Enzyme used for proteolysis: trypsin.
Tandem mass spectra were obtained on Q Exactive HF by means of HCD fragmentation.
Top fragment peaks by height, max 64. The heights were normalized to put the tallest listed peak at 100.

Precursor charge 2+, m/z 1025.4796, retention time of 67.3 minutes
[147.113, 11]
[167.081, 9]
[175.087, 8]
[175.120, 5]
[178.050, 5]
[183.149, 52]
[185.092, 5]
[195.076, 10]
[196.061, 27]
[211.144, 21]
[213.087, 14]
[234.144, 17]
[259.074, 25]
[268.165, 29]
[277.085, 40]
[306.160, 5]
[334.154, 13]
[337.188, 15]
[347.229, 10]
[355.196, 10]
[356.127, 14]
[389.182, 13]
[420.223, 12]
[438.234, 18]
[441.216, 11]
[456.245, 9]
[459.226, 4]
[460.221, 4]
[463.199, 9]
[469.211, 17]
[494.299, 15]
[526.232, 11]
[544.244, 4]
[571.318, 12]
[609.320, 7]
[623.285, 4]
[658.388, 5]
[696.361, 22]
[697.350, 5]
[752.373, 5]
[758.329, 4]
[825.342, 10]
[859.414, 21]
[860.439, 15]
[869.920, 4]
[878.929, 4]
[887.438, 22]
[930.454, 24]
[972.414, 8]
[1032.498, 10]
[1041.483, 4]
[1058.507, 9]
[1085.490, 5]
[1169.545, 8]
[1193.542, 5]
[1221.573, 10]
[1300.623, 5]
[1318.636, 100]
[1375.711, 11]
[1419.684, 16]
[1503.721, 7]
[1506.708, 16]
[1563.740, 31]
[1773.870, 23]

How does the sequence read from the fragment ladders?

Precursor neutral mass is 2048.945 Da (m/z 1025.4796, charge state 2+).

y series | from C-terminus | start H2O + H+ (19.018):
y1 147.113: +128.095 = K
y2 234.144: +87.031 = S
y3 347.229: +113.085 = L/I
y4 494.299: +147.070 = F
y5 609.320: +115.021 = D
y6 696.361: +87.041 = S
y7 859.414: +163.053 = Y
y8 930.454: +71.040 = A
y9 1058.507: +128.053 = Q
y10 1221.573: +163.066 = Y
y11 1318.636: +97.063 = P
y12 1419.684: +101.048 = T
y13 1506.708: +87.024 = S
y14 1563.740: +57.032 = G
y16 1773.870: +210.130 = possibly L/I + P
Whole peptide (MH+) minus the last y ion: 276.08 = possibly E + M(+15.99)

We read the b series from the N-terminus, starting from a proton (1.007):
b2 277.085: +276.078 = possibly E + M(+15.99)
b 544.244: +267.159 = residues left unassigned

From these steps alone: <gap 276.078><gap 210.130>GSTPYQAYSDFLSK. L stands for leucine or isoleucine, which have the same mass.

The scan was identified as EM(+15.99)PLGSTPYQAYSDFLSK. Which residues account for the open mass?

Gap 276.078 -> EM(+15.99) (276.078)
Gap 210.130 -> PL (210.137)
Total: 2048.940 Da calculated, 2048.945 Da from the precursor.

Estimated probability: 99%
Peak identities: 147.113: y1; 183.149: PL-CO internal; 211.144: PL internal; 213.087: b2-CH4SO; 234.144: y2; 259.074: b2-H2O; 268.165: PLG internal; 277.085: b2; 347.229: y3; 355.196: PLGS internal; 356.127: b3-H2O; 389.182: PYQ internal; 456.245: PLGST internal; 460.221: PYQA internal; 469.211: b4-H2O; 494.299: y4; 526.232: b5-H2O; 544.244: b5; 609.320: y5; 623.285: PYQAY internal; 696.361: y6; 859.414: y7; 878.929: y16-NH3^2; 887.438: y16^2; 930.454: y8; 1041.483: y9-NH3; 1058.507: y9; 1221.573: y10; 1300.623: y11-H2O; 1318.636: y11; 1419.684: y12; 1506.708: y13; 1563.740: y14; 1773.870: y16